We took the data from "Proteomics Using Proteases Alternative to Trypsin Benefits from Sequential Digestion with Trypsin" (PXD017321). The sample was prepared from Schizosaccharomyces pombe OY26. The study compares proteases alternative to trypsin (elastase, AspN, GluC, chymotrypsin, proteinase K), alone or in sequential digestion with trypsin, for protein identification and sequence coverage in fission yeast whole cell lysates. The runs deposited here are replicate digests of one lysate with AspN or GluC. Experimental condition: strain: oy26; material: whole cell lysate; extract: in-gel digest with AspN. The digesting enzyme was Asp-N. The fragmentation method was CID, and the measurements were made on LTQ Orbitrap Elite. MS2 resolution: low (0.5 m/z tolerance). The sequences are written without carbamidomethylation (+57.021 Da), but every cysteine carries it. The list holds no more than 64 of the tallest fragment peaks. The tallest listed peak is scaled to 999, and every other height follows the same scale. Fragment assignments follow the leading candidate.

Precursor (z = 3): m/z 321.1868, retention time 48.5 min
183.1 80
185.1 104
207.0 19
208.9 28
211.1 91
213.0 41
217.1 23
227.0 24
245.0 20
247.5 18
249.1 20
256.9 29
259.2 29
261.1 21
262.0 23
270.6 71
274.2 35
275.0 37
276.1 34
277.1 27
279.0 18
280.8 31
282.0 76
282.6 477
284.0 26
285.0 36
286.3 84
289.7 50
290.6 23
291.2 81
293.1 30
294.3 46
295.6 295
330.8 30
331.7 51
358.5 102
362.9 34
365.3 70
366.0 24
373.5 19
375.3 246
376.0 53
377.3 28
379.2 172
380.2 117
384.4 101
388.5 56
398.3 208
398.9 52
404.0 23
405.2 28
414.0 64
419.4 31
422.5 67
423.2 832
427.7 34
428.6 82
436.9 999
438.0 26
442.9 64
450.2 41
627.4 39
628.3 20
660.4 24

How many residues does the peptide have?
9 residues.

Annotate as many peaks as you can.
375.3,y7++
213.0,b2
436.9,b8++
185.1,a2 or y2-H2O

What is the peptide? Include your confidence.
#1 DPAKLHPLA - good

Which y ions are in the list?
y7.

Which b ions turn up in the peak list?
b2 and b8.

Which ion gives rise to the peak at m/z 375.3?
The ion at m/z 375.3 is y7++, corresponding to the last 7 residues (AKLHPLA), charge 2+.

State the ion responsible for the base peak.
The m/z 436.9 peak is b8++, meaning the first 8 residues (DPAKLHPL), charge 2+.